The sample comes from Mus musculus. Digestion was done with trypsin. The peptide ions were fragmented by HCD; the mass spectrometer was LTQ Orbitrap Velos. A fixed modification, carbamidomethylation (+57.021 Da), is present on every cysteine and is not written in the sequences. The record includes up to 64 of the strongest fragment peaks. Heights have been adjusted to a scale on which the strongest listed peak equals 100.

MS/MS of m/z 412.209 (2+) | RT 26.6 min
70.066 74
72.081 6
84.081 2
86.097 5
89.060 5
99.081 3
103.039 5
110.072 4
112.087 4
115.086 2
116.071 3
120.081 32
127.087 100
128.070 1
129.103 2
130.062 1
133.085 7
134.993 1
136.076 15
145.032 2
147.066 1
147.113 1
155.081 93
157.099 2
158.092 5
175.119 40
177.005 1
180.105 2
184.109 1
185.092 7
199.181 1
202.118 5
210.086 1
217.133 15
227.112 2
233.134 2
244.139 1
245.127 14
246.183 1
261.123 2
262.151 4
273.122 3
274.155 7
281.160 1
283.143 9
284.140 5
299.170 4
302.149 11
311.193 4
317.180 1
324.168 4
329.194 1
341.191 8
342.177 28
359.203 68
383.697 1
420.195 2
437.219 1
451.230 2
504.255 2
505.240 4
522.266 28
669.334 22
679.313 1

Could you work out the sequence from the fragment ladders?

For precursor m/z 412.209 and charge 2+: neutral mass 822.403 Da.

Reading from the C-terminal end, the y series starts at water plus a proton (19.018):
y1 175.119: +156.101 = R
y2 262.151: +87.032 = S
y3 359.203: +97.052 = P
y4 522.266: +163.063 = Y
y5 669.334: +147.068 = F
From the last y ion up to MH+: 154.08 = a gap that could be G + P

The b series is read from the N-terminus and starts from a proton (1.007):
b2 155.081: +154.074 = a gap that could be G + P
b3 302.149: +147.068 = F

So far the sequence reads <gap 154.074>FYPSR, with masses in place of the unread parts.

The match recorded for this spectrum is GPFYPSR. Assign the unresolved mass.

GP weighs 154.074, for the gap of 154.074.
The whole peptide comes to 822.402 Da, against 822.403 measured.

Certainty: high
Explained peaks: 175.119 = y(1), 262.151 = y(2), 359.203 = y(3), 522.266 = y(4), 669.334 = y(5), 383.697 = y(6)²⁺, 155.081 = b(2), 302.149 = b(3), 158.092 = y(1)-NH3, 244.139 = y(2)-H2O, 245.127 = y(2)-NH3, 341.191 = y(3)-H2O, 342.177 = y(3)-NH3, 504.255 = y(4)-H2O, 505.240 = y(4)-NH3, 284.140 = b(3)-H2O, 127.087 = a(2), 274.155 = a(3), 185.092 = PS internal, 261.123 = YP internal, 70.066 = immonium P, 112.087 = immonium R-NH3, 120.081 = immonium F, 136.076 = immonium Y